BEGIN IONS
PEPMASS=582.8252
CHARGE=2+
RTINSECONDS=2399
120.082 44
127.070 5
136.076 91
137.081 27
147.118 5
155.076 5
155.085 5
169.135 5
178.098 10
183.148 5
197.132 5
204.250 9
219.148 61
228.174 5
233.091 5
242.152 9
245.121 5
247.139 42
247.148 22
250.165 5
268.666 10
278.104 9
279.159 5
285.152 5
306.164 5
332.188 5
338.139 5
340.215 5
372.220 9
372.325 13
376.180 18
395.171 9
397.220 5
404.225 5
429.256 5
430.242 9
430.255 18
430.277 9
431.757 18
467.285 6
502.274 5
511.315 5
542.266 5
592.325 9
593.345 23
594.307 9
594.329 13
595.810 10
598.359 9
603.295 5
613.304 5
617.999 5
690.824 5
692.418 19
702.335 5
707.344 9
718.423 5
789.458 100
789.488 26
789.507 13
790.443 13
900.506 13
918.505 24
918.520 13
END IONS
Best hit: FVEPVYAAIR
Chance of being right: 99%
Competing matches: none
Formula: C56H85N13O14 | Calculated monoisotopic mass: 1163.6339 Da
What each peak is: 120.082 is F immonium; 136.076 is Y immonium; 137.081 is Y immonium isotope; 169.135 is internal PV-CO; 197.132 is internal PV; 219.148 is a2; 247.148 is b2; 376.180 is b3; 430.277 is y4; 502.274 is internal PVYAA; 593.345 is y5; 692.418 is y6; 789.458 is y7; 900.506 is y8-H2O; 918.505 is y8

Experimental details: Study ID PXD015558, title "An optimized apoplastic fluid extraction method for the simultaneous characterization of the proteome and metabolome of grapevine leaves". The biological source of the sample is Vitis vinifera. The study optimises a vacuum-infiltration-centrifugation method to extract apoplastic fluid from grapevine leaves for simultaneous proteome and metabolome profiling. Two cultivars, Trincadeira and Regent, were sampled from clonal plants. Proteins were fractionated by 1D gel and digested in-gel. Sample conditions: material: leaf apoplastic fluid; extract: apoplastic proteins, methanol/ammonium acetate precipitated, in-gel trypsin digest. Digest: trypsin. Source instrument: TripleTOF 6600.